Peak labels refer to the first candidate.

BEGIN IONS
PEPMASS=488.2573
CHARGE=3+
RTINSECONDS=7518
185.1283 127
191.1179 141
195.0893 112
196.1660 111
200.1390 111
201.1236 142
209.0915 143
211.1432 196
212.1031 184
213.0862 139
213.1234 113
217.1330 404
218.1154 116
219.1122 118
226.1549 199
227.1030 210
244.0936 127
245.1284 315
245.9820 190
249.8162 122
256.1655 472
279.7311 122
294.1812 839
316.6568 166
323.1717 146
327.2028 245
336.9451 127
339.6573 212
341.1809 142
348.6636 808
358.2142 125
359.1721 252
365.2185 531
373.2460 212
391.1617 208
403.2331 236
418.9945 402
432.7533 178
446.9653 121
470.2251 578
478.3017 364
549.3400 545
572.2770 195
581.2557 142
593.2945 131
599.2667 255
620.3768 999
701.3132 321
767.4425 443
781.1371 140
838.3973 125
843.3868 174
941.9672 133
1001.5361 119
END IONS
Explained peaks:
- y2 +FK, 294.1812
- y3 +A, 365.2185
- y4 +L, 478.3017
- y5 +A, 549.3400
- y6 +A, 620.3768
- y7 +F, 767.4425
- y8²⁺ +P, 432.7533
- b2 +PK, 226.1549
- b3 +D, 341.1809
- b4 +E, 470.2251
- b5 +E, 599.2667
- b6²⁺ +P, 348.6636
- b7 +F, 843.3868
- b3-H2O, 323.1717
- b4-NH3²⁺, 227.1030
- b5-H2O, 581.2557
- b6-H2O²⁺, 339.6573
- internal AL, 185.1283
- internal FA-CO, 191.1179
- internal PF-CO, 217.1330
- internal FA, 219.1122
- internal PF, 245.1284
- internal AAL, 256.1655
- internal AALA, 327.2028
- internal FAAL, 403.2331
Top hit: PKDEEPFAALAFK
Confidence in the match: 99%
Error: -0.2 ppm; Matched intensity: 65%; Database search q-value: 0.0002; Source protein: Elongation factor G (fusA-1, Q8KAG9); Position in protein: 311-323; Species: Chlorobaculum tepidum; Neutral mass: 1461.750 Da; Termini: one end was not made by the enzyme

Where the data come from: The sample material stems from Chlorobaculum tepidum TLS. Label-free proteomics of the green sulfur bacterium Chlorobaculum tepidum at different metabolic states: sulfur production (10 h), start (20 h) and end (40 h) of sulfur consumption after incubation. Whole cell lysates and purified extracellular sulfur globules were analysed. Conditions of this sample: material: whole cell lysate; time: 40 hours post incubation. Digestion enzyme: trypsin. Fragmented by HCD.